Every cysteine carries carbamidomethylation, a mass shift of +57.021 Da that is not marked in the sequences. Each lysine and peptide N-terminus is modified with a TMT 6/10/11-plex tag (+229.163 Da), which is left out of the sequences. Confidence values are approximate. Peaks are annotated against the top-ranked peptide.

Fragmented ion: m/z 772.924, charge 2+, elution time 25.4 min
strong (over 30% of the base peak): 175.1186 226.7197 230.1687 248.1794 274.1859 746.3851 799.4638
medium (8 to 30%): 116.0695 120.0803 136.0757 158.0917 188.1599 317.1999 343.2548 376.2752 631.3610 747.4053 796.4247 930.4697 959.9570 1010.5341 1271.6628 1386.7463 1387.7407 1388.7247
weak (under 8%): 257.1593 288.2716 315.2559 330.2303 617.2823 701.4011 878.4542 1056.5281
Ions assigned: y1-NH3 158.0917, y1 175.1186, intact tag 230.1687, y2-NH3 257.1593, y2 274.1859, b1 317.1999, b4 631.3610, b5 746.3851, y7 799.4638, b7 930.4697, b10 1271.6628
Proposed sequence: SSINDPSILDVR
Reliability: very high, 99%
Mods: only the fixed ones
Formula: C63[13C]4H114N17[15N]O23
Theoretical neutral mass: 1543.8409 Da
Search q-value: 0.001

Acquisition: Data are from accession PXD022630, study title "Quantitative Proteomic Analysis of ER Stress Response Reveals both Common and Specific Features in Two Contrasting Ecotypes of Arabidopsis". Taxonomy: Arabidopsis thaliana. Conditions of this sample: material: whole seedlings. Proteins were subjected to digestion with trypsin. Fragmentation by HCD; spectra measured on Q Exactive.